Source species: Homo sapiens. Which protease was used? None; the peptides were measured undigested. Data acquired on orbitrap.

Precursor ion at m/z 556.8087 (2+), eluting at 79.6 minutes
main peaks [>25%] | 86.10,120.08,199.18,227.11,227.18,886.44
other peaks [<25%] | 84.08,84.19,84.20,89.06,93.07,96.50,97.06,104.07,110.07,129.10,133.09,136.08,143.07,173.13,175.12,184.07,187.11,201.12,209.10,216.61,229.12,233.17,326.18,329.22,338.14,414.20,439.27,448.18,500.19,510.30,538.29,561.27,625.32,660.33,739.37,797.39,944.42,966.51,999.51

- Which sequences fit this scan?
  - ILFNDALVHA [high]

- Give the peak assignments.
  227.11 is y2, 326.18 is y3, 439.27 is y4, 510.30 is y5, 625.32 is y6, 739.37 is y7, 886.44 is y8, 999.51 is y9, 227.18 is b2, 209.10 is y2-18, 199.18 is a2, 448.18 is int. FNDA, 86.10 is imm. L/I, 110.07 is imm. H, 120.08 is imm. F

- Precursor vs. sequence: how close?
  Theory gives m/z 556.8086; the error is then +0.2 ppm.

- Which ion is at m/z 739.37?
  What appears at m/z 739.37 is y7, namely the last 7 residues (NDALVHA), charge 1+.

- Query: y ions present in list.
  y2, y3, y4, y5, y6, y7, y8 and y9.

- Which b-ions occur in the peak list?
  b2.